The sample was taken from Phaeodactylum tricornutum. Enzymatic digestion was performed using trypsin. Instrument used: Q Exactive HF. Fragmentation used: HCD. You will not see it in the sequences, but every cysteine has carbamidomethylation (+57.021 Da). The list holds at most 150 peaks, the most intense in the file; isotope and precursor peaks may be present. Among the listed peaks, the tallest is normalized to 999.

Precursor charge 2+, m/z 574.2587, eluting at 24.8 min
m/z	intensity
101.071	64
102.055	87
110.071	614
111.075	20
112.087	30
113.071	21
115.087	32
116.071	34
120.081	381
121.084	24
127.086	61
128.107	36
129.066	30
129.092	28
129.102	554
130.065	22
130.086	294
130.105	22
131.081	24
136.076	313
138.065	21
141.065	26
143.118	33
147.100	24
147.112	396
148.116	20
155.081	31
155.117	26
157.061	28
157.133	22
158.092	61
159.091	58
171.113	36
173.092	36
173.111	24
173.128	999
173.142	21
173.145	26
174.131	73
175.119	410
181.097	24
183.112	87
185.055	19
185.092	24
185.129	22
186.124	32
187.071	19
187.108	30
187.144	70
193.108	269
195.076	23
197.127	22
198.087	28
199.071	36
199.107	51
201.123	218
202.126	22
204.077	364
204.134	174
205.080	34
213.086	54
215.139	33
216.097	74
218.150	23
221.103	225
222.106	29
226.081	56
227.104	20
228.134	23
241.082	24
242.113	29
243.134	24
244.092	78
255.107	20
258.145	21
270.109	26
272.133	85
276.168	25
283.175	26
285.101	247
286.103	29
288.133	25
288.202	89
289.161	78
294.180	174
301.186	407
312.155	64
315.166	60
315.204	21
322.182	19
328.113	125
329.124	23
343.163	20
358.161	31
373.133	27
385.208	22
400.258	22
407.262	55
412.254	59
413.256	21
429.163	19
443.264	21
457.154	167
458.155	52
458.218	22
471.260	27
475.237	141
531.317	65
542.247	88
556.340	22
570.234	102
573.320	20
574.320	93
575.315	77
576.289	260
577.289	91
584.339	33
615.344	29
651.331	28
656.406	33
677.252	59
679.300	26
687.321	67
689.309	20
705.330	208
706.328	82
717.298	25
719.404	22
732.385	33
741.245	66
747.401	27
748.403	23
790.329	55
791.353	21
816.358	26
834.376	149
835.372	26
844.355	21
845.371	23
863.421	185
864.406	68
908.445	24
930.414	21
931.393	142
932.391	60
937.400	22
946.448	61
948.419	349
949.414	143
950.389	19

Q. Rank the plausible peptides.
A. HM(ox)PDDELFK [0.99]

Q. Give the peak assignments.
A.
110.071	H immonium
129.102	y1-H2O
147.112	y1
120.081	F immonium
130.086	y1-NH3
285.101	b2
221.103	b2-CH4SO
863.421	y7
294.180	y2
457.154	internal PDDE
328.113	internal PDD
102.055	E immonium
741.245	b6
946.448	y8-CH4SO
677.252	b6-CH4SO
407.262	y3
790.329	b7-CH4SO
458.155	internal PDDE 13C
358.161	internal DEL
286.103	b2 13C
222.106	b2-CH4SO 13C
651.331	y5
276.168	y2-H2O
121.084	F immonium 13C
937.400	b8-CH4SO
130.105	y1-H2O 13C
111.075	H immonium 13C
148.116	y1 13C
Another precursor seems to contribute: SLNEETWNR, charge 2, m/z 574.77; its peaks: y1 175.119, b2 201.123, y2 289.161, b3 315.166, y3 475.237, y4 576.289, y5 705.330, y6 834.376, y7 948.419